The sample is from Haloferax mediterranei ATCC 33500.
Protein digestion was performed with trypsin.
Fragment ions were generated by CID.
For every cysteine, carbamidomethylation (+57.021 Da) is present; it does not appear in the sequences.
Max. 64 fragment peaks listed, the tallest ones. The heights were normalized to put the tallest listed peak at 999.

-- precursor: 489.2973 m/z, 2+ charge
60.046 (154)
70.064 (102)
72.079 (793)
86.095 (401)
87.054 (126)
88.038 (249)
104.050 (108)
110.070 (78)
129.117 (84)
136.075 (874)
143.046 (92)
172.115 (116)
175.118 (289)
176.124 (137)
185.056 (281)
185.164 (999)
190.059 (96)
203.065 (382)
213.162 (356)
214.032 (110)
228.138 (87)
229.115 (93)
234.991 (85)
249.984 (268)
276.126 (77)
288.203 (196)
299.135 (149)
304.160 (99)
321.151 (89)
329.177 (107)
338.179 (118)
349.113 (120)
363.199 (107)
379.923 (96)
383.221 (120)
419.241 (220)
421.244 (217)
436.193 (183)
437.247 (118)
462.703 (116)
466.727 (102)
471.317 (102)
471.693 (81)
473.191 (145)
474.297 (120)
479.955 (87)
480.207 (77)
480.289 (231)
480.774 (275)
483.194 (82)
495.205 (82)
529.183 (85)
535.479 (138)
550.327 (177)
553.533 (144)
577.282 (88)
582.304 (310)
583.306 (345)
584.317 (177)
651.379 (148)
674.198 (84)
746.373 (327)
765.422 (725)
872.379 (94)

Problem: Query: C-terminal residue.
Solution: Arginine (R)

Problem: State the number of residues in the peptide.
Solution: Number of residues: 8.

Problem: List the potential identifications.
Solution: VLNTIVYR
Certainty: firm, 99%

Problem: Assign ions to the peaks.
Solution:
185.164 a2
136.075 imm(Y)
72.079 imm(V)
765.422 y6
86.095 imm(L/I)
213.162 b2
175.118 y1
480.774 parent-NH3^2
480.289 parent-H2O^2
419.241 y3-H2O
550.327 y4
651.379 y5
87.054 imm(N)
383.221 y6^2
437.247 y3
338.179 y2
321.151 y2-NH3

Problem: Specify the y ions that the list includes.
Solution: y1, y2, y3, y4, y5 and y6.

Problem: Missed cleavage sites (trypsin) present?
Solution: No missed sites.

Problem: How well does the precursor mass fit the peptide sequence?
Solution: Expected m/z 489.2926; deviation +9.7 ppm.

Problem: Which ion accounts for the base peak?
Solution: It is a2 at m/z 185.164: the first 2 residues (VL), charge 1+, minus CO.